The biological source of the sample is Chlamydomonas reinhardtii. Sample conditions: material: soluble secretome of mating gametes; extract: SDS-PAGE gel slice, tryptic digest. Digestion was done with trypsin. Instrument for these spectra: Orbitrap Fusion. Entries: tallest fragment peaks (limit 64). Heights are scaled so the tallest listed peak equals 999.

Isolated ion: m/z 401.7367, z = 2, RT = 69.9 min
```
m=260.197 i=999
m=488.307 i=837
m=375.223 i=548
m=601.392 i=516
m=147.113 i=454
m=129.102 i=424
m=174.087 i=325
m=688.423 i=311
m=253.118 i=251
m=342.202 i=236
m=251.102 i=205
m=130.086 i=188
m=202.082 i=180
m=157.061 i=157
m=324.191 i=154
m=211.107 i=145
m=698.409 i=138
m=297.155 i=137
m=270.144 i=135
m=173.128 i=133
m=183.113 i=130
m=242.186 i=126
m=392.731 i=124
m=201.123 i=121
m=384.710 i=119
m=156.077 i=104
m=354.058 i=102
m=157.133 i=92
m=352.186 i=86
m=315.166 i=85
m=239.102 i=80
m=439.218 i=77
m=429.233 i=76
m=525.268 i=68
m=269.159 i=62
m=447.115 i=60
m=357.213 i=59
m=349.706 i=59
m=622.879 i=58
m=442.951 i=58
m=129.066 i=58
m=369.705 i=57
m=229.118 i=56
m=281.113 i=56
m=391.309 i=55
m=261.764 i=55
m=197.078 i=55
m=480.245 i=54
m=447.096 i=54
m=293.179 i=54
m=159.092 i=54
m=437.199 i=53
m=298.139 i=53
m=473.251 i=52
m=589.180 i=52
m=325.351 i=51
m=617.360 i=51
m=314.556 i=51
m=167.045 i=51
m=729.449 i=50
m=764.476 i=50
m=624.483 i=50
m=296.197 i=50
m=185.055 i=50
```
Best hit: NSLLDLK 0.99
Mods: none; Theoretical neutral mass: 801.4596 Da; Precursor error: -1.0 ppm; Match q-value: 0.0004
Ions assigned: y1-H2O+ = 129.10; y1-NH3+ = 130.09; y1+ = 147.11; internal SL-CO = 173.13; a2+ = 174.09; internal SL-H2O = 183.11; b2-NH3+ = 185.06; internal SL = 201.12; b2+ = 202.08; internal LD = 229.12; y2-H2O+ = 242.19; y2+ = 260.20; b3-H2O+ = 297.16; b3-NH3+ = 298.14; b3+ = 315.17; internal LLD = 342.20; y3-H2O+ = 357.21; y3+ = 375.22; precursor-H2O++ = 392.73; internal SLLD = 429.23; y4+ = 488.31; b5-H2O+ = 525.27; y5+ = 601.39; y6+ = 688.42